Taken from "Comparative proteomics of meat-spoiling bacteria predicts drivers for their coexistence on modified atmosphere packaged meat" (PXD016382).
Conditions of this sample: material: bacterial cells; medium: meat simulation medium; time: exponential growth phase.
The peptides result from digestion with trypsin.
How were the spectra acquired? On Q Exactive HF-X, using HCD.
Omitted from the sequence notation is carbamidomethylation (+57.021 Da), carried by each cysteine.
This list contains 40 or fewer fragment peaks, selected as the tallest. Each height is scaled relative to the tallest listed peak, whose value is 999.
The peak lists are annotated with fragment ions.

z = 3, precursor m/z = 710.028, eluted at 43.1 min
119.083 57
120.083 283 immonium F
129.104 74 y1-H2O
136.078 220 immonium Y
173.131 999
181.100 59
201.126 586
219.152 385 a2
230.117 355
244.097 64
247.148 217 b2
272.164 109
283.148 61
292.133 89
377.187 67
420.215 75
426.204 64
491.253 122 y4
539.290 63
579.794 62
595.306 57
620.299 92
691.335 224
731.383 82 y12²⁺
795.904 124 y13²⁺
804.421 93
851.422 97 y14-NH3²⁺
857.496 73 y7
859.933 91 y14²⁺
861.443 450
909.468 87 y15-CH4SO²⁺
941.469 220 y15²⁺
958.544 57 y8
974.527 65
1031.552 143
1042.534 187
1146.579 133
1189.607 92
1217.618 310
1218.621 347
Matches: {"VFYQENM(ox)IETPLRENTK": "90%"}
Molecular formula: C93H146N24O31S | Backbone bonds with an ion: 7 of 16 | From protein: DNA-directed RNA polymerase subunit epsilon (rnpZA, A0A1D2KQ32) | Residues: 5-21 | Residues the ladder does not order: V1-F2, N6-E9, P11-R13, E14-K17